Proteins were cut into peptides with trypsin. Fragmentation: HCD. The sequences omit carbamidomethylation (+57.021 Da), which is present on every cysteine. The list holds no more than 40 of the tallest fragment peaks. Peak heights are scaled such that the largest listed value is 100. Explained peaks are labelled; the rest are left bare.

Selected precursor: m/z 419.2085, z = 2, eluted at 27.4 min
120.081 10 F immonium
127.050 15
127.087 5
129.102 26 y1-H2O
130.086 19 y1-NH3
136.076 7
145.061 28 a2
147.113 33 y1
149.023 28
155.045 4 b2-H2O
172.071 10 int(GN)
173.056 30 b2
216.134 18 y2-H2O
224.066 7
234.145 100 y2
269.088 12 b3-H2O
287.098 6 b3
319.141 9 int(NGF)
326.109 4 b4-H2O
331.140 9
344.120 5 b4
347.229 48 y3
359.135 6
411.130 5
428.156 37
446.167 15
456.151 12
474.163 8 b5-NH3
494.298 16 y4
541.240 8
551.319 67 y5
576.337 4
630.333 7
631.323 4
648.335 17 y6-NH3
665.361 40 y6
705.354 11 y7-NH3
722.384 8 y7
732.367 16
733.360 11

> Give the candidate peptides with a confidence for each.
DGNGFISK
Confidence: firm

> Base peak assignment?
It is y2 at m/z 234.145: the last 2 residues (SK), charge 1+.

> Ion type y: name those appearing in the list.
y1, y2, y3, y4, y5, y6 and y7.